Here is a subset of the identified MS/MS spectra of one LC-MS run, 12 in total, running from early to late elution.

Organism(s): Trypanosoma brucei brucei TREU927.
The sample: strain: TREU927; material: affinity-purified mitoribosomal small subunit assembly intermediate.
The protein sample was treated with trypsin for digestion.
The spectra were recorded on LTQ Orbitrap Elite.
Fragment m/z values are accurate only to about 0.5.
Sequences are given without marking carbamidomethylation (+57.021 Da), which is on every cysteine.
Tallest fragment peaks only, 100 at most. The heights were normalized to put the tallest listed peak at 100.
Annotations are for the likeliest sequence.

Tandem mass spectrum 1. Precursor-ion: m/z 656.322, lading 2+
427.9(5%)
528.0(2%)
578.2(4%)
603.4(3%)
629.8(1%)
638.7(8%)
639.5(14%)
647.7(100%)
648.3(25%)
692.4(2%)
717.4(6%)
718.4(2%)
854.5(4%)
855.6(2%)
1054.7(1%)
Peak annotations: p-H2O++ = 647.7, y6 = 717.4, y7++ = 427.9, y7 = 854.5, b5-NH3 = 578.2, y5 = 603.4, y9++ = 528.0, y6 13C = 718.4, b6-NH3 = 692.4, y7 13C = 855.6
Top candidate: QESIHNSNNIR 90%
Bond coverage: 4 of 10

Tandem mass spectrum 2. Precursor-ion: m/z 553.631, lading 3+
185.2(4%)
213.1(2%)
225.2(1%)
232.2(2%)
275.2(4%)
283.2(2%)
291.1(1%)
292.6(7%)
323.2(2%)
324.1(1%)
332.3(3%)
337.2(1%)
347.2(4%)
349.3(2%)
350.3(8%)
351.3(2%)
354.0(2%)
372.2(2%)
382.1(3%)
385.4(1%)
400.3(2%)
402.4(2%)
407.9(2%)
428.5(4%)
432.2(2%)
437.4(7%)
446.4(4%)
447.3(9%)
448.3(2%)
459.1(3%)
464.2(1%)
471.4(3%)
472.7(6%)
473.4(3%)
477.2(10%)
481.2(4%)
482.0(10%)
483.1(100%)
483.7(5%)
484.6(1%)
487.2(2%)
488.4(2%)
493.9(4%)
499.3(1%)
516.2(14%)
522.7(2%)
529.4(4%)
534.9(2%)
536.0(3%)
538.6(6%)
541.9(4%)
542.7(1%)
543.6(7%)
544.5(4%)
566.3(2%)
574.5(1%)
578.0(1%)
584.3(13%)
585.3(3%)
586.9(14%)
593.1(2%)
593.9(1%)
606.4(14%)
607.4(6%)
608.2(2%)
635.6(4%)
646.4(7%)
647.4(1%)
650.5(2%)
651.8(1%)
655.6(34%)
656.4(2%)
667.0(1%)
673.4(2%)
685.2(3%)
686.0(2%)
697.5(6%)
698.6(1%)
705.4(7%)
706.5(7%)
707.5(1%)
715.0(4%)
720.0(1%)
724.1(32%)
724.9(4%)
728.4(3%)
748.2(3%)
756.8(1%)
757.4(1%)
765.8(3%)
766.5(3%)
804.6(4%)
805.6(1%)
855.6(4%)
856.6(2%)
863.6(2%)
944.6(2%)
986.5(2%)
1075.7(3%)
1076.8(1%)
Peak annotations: y14+++ = 483.1, y13++ = 655.6, y14++ = 724.1, y12++ = 586.9, y15+++ = 516.2, y6 = 584.3, b9++ = 482.0, y14-H2O+++ = 477.2, y5 = 447.3, b3 = 350.3, b10++ = 538.6, y7 = 697.5, b8++ = 446.4, y10++ = 493.9, a2 = 185.2, b12++ = 635.6, b7 = 804.6, y9++ = 428.5, y9 = 855.6, y6 13C = 585.3, b10 = 1075.7, b3-H2O = 332.3, b14++ = 728.4, b6 = 673.4, b3 13C = 351.3, b2 = 213.1, b4 = 487.2, y9 13C = 856.6, y5 13C = 448.3, y7 13C = 698.6, b10 13C = 1076.8, b7 13C = 805.6
Top candidate: IVHHSVMSALHGVSGK 99%
Bond coverage: 12 of 15

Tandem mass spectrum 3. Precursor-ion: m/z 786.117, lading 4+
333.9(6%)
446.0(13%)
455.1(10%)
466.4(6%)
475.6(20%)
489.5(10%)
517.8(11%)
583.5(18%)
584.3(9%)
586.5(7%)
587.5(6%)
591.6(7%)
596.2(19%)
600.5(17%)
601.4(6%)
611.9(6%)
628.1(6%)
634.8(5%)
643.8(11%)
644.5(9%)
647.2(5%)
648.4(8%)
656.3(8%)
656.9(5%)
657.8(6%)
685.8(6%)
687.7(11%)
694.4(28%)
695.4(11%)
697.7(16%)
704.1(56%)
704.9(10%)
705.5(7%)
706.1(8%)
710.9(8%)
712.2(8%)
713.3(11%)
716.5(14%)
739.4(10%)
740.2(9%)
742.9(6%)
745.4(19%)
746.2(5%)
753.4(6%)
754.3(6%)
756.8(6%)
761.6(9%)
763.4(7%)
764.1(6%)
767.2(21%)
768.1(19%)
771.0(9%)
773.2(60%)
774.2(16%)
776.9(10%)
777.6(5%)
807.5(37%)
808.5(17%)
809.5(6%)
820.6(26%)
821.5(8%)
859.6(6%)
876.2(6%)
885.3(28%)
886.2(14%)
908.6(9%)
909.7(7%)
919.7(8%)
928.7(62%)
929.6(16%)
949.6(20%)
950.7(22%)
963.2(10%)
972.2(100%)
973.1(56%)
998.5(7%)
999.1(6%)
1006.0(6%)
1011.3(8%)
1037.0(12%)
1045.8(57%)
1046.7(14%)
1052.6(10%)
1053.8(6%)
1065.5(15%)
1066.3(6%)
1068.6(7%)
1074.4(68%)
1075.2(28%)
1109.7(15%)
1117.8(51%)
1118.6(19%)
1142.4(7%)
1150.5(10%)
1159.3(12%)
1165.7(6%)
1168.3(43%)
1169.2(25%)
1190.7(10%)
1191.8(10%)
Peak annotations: y17++ = 972.2, y19++ = 1074.4, y16++ = 928.7, y18++ = 1045.8, y20++ = 1117.8, y21++ = 1168.3, b7 = 807.5, b6 = 694.4, y15++ = 885.3, y14++ = 820.6, b7 13C = 808.5, b11++ = 600.5, y19+++ = 716.5, b12++ = 643.8, b6 13C = 695.4, b10 = 1052.6, b8 = 908.6, b8 13C = 909.7, b10 13C = 1053.8, b16++ = 859.6
Top candidate: RYGPGYITSGFSSENTLGYTHMVHDSHK 99%
Bond coverage: 10 of 27

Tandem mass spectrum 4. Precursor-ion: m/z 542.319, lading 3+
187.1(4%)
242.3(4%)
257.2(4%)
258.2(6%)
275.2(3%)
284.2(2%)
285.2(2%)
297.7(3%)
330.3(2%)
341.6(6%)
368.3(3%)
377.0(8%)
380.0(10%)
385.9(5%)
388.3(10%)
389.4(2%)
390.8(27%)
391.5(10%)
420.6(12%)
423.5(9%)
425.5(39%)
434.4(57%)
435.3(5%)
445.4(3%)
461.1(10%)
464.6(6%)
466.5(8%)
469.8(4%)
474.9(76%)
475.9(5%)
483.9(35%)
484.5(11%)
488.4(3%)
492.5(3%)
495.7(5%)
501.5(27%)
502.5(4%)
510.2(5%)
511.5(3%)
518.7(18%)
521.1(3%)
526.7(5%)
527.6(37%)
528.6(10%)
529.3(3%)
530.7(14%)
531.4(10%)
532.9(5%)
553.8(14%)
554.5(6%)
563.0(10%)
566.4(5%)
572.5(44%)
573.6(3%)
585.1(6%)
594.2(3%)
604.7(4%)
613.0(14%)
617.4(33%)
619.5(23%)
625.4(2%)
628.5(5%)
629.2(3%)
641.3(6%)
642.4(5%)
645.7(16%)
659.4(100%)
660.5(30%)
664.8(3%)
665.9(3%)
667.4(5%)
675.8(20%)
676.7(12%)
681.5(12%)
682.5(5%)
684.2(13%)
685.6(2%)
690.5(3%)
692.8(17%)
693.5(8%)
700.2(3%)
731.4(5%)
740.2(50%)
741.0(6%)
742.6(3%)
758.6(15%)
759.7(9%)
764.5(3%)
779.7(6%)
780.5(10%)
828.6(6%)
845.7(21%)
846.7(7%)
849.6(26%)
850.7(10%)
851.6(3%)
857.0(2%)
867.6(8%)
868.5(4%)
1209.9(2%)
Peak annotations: y6 = 659.4, b9-H2O++ = 474.9, b8++ = 434.4, b14++ = 740.2, y5 = 572.5, b8-H2O++ = 425.5, b10++ = 527.6, b9++ = 483.9, y6 13C = 660.5, b7++ = 390.8, y4 = 501.5, b12++ = 619.5, y8 = 845.7, b13++ = 675.8, y7 = 758.6, b11-H2O++ = 553.8, y10++ = 530.7, b6 = 681.5, y7++ = 380.0, b7 = 780.5, y3 = 388.3, b11++ = 563.0, y7 13C = 759.7, y8++ = 423.5, b8 = 867.6, y8 13C = 846.7, y2-NH3 = 258.2, b6 13C = 682.5, b5 = 566.4, b8 13C = 868.5, y4 13C = 502.5, y2 = 275.2, y5 13C = 573.6, y3 13C = 389.4
Top candidate: QRLPADVSVSAILQK 99%
Bond coverage: 10 of 14

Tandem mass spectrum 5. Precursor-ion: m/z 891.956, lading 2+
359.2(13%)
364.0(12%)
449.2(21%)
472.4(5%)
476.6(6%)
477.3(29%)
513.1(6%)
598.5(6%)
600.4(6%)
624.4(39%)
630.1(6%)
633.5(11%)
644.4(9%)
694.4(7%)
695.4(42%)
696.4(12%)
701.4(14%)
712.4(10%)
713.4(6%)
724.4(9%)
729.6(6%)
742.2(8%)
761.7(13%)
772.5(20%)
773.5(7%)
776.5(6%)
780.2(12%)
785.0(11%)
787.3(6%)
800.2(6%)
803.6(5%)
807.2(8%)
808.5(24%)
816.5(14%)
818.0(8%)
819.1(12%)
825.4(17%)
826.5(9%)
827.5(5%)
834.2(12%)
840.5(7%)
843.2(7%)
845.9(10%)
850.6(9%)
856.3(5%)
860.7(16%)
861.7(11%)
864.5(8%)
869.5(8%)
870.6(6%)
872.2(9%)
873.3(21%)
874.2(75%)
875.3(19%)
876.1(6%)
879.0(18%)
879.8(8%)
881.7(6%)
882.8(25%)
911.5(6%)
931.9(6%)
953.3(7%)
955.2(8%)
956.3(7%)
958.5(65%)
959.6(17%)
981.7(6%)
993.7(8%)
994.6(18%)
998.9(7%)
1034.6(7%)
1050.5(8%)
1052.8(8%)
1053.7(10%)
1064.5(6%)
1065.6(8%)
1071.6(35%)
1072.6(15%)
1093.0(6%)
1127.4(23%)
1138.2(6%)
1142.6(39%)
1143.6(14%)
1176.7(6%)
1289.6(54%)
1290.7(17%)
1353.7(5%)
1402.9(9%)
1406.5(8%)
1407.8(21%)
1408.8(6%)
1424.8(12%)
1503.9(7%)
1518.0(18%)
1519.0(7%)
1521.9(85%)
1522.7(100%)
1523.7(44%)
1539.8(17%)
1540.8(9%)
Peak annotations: b14-NH3 = 1522.7, b14-H2O = 1521.9, y9 = 958.5, y12 = 1289.6, b14-NH3 13C = 1523.7, b6-NH3 = 695.4, b5-NH3 = 624.4, y11 = 1142.6, y10 = 1071.6, b4-NH3 = 477.3, b7-NH3 = 808.5, b13-NH3 = 1407.8, y7 = 772.5, b9-NH3 = 994.6, y14 = 1518.0, y12 13C = 1290.7, b14 = 1539.8, b7 = 825.4, y9 13C = 959.6, y10 13C = 1072.6, y6 = 701.4, y11 13C = 1143.6, y3 = 359.2, b15++ or y15-H2O++ = 819.1, b13 = 1424.8, b3-NH3 = 364.0, b6-NH3 13C = 696.4, y10-H2O = 1053.7, b6 = 712.4, y13 = 1402.9, b7 13C = 826.5, b14 13C = 1540.8, b9-H2O = 993.7, b10-NH3 = 1065.6, y8-H2O = 869.5, b6-H2O = 694.4, y7 13C = 773.5, y14 13C = 1519.0, b13-NH3 13C = 1408.8, b10-H2O = 1064.5, y5 = 600.4, y4 = 472.4
Top candidate: QHDIFALADATQIDPK 99%
Bond coverage: 12 of 15

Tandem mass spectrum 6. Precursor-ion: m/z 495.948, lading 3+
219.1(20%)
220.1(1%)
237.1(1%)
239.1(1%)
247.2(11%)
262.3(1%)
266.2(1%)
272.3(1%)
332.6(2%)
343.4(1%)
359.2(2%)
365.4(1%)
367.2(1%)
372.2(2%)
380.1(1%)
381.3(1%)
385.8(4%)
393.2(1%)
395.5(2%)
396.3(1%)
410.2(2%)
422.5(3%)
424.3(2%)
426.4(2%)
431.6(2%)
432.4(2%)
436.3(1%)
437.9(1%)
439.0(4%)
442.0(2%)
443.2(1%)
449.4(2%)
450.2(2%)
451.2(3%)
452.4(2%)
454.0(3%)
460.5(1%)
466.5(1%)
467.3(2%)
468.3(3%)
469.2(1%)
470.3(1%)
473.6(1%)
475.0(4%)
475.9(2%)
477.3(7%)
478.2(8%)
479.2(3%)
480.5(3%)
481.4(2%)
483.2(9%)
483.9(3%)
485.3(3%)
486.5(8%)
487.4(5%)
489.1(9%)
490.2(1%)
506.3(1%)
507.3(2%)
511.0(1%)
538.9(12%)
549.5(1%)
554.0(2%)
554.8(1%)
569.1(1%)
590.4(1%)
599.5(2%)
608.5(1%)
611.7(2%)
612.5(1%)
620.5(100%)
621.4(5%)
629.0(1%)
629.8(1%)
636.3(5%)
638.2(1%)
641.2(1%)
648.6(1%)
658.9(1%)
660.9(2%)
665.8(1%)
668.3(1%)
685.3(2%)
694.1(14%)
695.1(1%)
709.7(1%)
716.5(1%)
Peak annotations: y10++ = 620.5, a2 = 219.1, y11++ = 694.1, y9++ = 538.9, b2 = 247.2, b8++ = 478.2
Top candidate: VFYSFVLVMKPR 95%
Bond coverage: 4 of 11

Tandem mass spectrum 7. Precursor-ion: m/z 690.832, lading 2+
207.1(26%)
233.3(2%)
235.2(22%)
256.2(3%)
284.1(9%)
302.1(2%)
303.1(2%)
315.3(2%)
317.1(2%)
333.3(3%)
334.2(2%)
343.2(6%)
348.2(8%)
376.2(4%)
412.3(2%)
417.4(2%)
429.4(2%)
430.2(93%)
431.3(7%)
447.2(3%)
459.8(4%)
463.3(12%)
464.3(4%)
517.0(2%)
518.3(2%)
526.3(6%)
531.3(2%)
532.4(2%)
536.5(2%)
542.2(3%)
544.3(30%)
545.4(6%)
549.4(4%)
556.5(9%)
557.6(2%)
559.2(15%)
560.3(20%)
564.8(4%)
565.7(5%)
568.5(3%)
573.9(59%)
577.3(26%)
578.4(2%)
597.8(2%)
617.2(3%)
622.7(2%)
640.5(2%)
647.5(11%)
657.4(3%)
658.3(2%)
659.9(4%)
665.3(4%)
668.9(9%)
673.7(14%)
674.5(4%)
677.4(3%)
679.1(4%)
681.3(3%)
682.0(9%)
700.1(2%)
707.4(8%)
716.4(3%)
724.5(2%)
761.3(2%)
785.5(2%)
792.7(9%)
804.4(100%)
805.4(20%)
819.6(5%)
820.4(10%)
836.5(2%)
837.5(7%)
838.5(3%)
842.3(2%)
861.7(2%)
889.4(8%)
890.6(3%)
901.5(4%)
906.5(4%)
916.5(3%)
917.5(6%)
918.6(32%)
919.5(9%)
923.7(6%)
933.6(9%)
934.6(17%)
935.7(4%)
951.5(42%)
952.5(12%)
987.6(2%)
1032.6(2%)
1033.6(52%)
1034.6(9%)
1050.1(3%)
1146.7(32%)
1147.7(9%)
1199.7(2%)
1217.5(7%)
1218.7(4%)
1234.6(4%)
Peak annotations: y6 = 804.4, y3 = 430.2, y9++ = 573.9, y8 = 1033.6, b8 = 951.5, y7 = 918.6, y9 = 1146.7, y4 = 544.3, a2 = 207.1, b5 = 577.3, b2 = 235.2, b5-NH3 = 560.3, y6 13C = 805.4, b4 = 463.3, b8 13C = 952.5, y10++ = 647.5, b7-NH3 = 820.4, y9 13C = 1147.7, y8 13C = 1034.6, y7 13C = 919.5, b8-H2O = 933.6, p-H2O++ = 682.0, y5 = 707.4, b3 = 348.2, y3 13C = 431.3, b7 = 837.5, y4-H2O = 526.3, y4 13C = 545.4, b4 13C = 464.3, y7++ = 459.8, b10 = 1234.6, y7-NH3 = 901.5, a5 = 549.4, b7 13C = 838.5, b6-NH3 = 657.4, y2 = 333.3, b5 13C = 578.4, y2-H2O = 315.3, y3-H2O = 412.3
Top candidate: SFIDNPYNPWK 99%
Bond coverage: 10 of 10

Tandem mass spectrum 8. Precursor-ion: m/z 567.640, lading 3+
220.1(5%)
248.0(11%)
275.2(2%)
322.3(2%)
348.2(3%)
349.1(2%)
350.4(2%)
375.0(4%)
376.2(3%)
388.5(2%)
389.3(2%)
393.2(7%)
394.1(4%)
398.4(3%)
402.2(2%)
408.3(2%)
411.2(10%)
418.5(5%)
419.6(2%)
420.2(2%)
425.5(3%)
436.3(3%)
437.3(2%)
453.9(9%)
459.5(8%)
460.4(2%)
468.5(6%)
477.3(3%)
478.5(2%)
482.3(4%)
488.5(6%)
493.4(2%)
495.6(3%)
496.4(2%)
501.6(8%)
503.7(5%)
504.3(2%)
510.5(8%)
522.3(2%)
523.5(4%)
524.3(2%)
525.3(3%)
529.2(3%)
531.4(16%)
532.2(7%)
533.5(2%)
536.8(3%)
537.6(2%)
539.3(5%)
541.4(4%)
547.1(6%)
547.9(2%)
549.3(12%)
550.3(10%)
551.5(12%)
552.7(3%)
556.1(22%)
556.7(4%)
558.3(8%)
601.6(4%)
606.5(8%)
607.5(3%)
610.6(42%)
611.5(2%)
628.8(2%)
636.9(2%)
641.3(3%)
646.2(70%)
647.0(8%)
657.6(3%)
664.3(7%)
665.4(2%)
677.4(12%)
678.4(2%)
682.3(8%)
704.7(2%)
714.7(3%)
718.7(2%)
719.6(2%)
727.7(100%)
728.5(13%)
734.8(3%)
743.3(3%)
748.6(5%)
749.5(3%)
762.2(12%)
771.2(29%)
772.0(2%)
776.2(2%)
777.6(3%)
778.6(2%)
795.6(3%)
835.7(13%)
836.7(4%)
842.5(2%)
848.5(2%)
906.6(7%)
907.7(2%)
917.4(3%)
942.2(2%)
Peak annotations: y14++ = 727.7, y13++ = 646.2, y12++ = 610.6, y15++ = 771.2, y8 = 835.7, y6 = 677.4, y15-H2O++ = 762.2, b2 = 248.0, b3 = 411.2, y9++ = 453.9, y10++ = 510.5, y4 = 459.5, y10-H2O++ = 501.6, y5 = 606.5, b6 = 682.3, y9 = 906.6, y7 = 748.6, y8 13C = 836.7, b4 = 482.3, y7 13C = 749.5, b7 = 795.6, y5 13C = 607.5, y4 13C = 460.4, y9 13C = 907.7, y2 = 275.2, y6 13C = 678.4
Top candidate: CSYASLLASAAFALKK 99%
Bond coverage: 12 of 15

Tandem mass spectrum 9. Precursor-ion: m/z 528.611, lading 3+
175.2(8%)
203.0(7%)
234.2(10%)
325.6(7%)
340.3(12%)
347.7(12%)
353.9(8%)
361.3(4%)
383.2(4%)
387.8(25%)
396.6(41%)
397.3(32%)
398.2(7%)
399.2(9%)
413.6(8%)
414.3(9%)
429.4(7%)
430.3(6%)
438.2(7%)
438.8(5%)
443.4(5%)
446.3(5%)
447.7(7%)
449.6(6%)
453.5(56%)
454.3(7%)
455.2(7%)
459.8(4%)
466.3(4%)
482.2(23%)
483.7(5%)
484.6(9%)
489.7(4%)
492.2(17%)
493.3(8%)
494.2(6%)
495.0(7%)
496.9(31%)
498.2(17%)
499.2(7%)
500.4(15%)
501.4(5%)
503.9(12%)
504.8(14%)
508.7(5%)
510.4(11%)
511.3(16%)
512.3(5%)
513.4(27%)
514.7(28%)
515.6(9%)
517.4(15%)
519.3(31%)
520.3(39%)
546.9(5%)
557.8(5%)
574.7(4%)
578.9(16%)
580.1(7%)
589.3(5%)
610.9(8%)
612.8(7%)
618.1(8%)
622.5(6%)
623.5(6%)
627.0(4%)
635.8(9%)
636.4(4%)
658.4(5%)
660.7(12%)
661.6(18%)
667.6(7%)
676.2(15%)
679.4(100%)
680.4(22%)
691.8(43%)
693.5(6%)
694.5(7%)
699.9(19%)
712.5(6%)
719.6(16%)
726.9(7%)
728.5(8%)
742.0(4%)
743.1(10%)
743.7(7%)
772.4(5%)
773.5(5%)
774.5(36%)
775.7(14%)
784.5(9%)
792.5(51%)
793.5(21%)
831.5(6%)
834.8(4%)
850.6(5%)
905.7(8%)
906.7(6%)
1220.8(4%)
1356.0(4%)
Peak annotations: y6 or b6 = 679.4, y8++ or b8++ = 453.5, y7 or b7 = 792.5, y12++ = 691.8, y7++ or b7++ = 396.6, y9++ = 496.9, b7-H2O++ or y7-H2O++ = 387.8, b9++ = 482.2, b13++ = 719.6, b12++ = 676.2, y6++ or b6++ = 340.3, y2 = 234.2, y8 or b8 = 905.7, a2 = 175.2, b2 = 203.0, b4 = 429.4, y5 = 622.5
Top candidate: AMILYSILGEQMSK 99%
Bond coverage: 6 of 13

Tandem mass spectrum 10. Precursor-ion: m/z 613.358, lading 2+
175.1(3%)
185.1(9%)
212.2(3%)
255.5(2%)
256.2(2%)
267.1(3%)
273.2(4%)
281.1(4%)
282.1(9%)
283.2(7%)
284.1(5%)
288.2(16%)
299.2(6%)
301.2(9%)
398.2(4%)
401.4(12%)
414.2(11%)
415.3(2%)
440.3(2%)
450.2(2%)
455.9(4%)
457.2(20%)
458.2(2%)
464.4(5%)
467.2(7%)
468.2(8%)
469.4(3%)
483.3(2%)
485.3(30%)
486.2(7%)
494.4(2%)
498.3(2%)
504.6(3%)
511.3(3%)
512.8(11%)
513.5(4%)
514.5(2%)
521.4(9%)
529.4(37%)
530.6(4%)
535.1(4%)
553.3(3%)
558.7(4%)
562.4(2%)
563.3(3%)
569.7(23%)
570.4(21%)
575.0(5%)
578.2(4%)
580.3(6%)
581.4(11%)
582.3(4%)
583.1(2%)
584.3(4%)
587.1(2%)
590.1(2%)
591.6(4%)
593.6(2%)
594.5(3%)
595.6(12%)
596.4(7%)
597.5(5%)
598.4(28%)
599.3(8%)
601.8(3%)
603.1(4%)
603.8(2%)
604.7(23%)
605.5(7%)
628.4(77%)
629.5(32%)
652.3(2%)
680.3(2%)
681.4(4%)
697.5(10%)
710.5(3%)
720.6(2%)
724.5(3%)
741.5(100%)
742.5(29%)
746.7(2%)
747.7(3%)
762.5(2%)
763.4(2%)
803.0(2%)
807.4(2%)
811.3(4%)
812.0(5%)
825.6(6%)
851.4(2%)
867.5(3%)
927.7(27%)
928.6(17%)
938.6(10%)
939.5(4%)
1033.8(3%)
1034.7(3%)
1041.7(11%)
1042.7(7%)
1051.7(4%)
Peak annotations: y6 = 741.5, y5 = 628.4, y4 = 529.4, y5 13C = 629.5, b4 = 485.3, y6 13C = 742.5, b5 = 598.4, y7 = 927.7, p-H2O++ = 604.7, a4 = 457.2, y7 13C = 928.6, y2 = 288.2, y3 = 401.4, y8 = 1041.7, b5-NH3 = 581.4, b8 = 938.6, b6 = 697.5, b2 = 185.1, b3-NH3 = 282.1, y8++ = 521.4, b4-NH3 = 468.2, b5 13C = 599.3, y8 13C = 1042.7, b4 13C = 486.2, b4-H2O = 467.2, b3 = 299.2, b5-H2O = 580.3, b7 = 825.6, b3-H2O = 281.1, b8 13C = 939.5, b9 = 1051.7, b5-NH3 13C = 582.3, b4-NH3 13C = 469.4, b9-NH3 = 1034.7, y4-H2O = 511.3, y6-NH3 = 724.5, b7-H2O = 807.4
Top candidate: SPNWIVQLLR 99%
Bond coverage: 8 of 9

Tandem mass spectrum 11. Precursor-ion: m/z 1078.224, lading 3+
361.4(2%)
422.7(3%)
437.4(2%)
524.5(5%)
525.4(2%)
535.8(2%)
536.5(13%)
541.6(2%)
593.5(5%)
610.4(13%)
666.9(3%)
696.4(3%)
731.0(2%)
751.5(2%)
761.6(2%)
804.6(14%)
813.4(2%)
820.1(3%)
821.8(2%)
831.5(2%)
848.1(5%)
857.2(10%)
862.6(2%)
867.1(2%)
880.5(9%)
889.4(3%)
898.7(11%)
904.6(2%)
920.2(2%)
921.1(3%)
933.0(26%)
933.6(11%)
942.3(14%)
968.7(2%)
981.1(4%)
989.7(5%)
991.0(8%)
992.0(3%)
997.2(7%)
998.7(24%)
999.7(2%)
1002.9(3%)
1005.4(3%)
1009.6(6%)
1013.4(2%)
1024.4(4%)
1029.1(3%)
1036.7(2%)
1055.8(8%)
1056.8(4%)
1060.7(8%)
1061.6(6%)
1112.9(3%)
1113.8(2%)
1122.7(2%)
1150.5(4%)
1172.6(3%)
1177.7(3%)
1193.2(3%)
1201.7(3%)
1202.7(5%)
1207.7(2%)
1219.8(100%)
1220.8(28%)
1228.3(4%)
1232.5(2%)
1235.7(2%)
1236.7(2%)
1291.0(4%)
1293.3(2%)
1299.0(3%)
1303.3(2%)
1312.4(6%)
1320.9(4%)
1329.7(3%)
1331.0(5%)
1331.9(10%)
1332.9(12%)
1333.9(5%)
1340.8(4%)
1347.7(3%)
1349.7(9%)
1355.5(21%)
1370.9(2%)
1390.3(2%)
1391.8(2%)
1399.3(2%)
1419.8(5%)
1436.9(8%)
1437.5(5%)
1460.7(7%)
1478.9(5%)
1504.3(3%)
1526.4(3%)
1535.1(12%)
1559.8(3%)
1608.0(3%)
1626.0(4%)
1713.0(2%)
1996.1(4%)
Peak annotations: y10 = 1219.8, y10 13C = 1220.8, b20-H2O++ = 998.7, b26++ = 1355.5, b19-H2O++ = 942.3, b16-H2O++ or y14++ = 804.6, y10++ = 610.4, b5 = 536.5, y11 = 1332.9, b29-H2O++ = 1535.1, b18-H2O++ = 898.7, b17++ = 857.2, y7 = 880.5, b27++ = 1436.9, y8 = 1009.6, b15 = 1478.9, b6 = 593.5, y12 = 1419.8, y11 13C = 1333.9, y4 = 524.5, y10-NH3 = 1202.7, b16 = 1626.0, y24++ = 1320.9, b20-H2O = 1996.1, y11++ = 666.9, y10-H2O = 1201.7, y14 = 1608.0, b15-H2O++ = 731.0, b8 = 761.6, b4 = 437.4, y6 = 751.5, b17 = 1713.0, y7-H2O = 862.6, b14 = 1391.8, y3 = 361.4, y9 = 1122.7
Top candidate: LLPLVGPAGEEGEESFSTSLPIEENIYTLK 99%
Bond coverage: 17 of 29

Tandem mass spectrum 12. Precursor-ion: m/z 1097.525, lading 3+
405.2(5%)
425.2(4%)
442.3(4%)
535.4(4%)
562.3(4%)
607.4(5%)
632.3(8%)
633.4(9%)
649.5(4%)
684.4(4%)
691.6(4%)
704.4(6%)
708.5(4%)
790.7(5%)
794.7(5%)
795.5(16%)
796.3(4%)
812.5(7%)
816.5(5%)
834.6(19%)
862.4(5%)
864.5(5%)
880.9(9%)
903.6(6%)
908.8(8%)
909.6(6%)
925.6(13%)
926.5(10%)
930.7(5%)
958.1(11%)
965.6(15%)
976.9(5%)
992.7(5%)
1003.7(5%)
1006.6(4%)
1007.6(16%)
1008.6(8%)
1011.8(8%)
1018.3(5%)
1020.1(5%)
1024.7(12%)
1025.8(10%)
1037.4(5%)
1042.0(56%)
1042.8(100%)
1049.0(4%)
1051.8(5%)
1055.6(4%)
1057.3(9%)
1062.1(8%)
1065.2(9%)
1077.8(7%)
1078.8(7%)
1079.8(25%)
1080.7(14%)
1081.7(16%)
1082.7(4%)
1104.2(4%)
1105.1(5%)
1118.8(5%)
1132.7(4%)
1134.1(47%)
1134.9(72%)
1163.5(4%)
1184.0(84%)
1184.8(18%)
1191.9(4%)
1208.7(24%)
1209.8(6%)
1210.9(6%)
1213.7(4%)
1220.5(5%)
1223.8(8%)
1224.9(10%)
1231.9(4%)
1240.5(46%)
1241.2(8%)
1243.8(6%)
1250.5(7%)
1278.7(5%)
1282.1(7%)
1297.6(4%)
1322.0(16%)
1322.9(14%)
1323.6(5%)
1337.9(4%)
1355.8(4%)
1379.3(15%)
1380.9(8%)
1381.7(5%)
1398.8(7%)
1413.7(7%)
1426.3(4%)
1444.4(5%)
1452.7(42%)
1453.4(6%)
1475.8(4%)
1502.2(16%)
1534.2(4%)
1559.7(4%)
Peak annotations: y20++ = 1184.0, y17++ = 1042.0, y19++ = 1134.1, y21++ = 1240.5, y24++ = 1452.7, b11 = 1208.7, y7 = 834.6, b7-NH3 = 795.5, y22++ = 1322.0, b9-NH3 = 1007.6, y8 = 965.6, b8 = 925.6, b9 or b18++ = 1024.7, y11 = 1380.9, b9-NH3 13C = 1008.6, b7 = 812.5, b10-H2O = 1077.8, y10 = 1243.8, b11 13C = 1209.8, y11 13C = 1381.7, b5 = 535.4, b6 = 649.5, b7-NH3 13C = 796.3
Top candidate: AGCVFNYLVAIPLTDEFHYDMPNTALYR 90%
Bond coverage: 11 of 27